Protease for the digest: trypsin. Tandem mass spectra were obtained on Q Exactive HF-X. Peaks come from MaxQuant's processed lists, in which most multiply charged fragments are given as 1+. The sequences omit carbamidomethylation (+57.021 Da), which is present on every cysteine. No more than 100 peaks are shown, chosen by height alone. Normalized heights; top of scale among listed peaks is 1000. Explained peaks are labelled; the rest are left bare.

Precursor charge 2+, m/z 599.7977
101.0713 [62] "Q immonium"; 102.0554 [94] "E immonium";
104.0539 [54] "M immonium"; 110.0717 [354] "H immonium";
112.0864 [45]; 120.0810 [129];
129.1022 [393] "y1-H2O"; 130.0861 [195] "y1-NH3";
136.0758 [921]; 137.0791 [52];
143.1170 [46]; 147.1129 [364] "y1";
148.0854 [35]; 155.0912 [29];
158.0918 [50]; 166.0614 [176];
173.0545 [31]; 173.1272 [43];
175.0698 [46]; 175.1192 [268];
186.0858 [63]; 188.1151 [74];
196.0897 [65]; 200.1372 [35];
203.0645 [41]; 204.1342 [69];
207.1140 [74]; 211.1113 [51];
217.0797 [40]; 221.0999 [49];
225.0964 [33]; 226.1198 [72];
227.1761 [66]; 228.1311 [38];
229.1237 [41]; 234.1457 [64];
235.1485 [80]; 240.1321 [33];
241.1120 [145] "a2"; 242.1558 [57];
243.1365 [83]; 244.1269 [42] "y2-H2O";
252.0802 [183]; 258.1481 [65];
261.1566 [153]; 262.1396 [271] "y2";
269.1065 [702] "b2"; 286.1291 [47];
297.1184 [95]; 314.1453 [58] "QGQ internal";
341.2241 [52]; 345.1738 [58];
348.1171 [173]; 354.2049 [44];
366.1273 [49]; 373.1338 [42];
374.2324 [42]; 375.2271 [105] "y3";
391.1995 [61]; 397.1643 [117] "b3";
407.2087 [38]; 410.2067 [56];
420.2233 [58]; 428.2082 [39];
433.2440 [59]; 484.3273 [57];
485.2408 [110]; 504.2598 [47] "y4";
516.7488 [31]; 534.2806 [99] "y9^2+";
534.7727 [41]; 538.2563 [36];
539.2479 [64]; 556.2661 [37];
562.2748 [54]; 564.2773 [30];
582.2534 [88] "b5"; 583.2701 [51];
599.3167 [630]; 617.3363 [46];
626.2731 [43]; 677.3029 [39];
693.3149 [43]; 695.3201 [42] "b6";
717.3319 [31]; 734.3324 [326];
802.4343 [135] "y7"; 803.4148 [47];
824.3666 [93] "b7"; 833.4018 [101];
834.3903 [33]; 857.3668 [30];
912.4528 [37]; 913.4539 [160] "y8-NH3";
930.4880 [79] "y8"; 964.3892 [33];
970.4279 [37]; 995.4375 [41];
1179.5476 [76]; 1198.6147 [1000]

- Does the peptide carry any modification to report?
  No, there is none to report.

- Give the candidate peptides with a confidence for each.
  MHQGQLEIDK (99%)

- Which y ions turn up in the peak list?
  y1, y2, y3, y4, y7, y8 and y9.

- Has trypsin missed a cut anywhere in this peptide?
  None present.

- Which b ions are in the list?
  b2, b3, b5, b6 and b7.